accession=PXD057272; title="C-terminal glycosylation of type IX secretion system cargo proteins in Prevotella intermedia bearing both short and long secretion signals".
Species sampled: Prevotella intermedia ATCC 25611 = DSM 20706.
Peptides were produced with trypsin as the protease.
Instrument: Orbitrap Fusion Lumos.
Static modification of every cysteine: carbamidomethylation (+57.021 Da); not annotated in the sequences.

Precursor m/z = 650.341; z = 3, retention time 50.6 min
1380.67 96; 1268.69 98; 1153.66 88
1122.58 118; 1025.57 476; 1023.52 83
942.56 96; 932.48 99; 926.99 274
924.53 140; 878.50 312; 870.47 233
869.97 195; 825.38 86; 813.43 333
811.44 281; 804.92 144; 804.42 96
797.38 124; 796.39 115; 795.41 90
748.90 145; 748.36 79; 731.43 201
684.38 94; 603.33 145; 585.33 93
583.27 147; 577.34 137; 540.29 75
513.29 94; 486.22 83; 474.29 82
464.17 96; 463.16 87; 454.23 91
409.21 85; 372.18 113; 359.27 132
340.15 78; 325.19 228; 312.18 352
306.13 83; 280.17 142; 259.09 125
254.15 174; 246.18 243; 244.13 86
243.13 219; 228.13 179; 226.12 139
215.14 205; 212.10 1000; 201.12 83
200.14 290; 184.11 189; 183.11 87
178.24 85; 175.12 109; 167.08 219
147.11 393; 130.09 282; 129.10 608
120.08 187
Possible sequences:
1. [+26.0157]-INIDNDNVTLSAIIDHR (confidence 0.80)
2. other (confidence 0.20)
What each peak is:
ion	m/z
y(1)	175.12
b(2)	254.15
y(2)	312.18
y(9)++	513.29
y(4)	540.29
a(7)	797.38
y(7)	811.44
b(7)	825.38
y(8)	924.53
y(9)	1025.57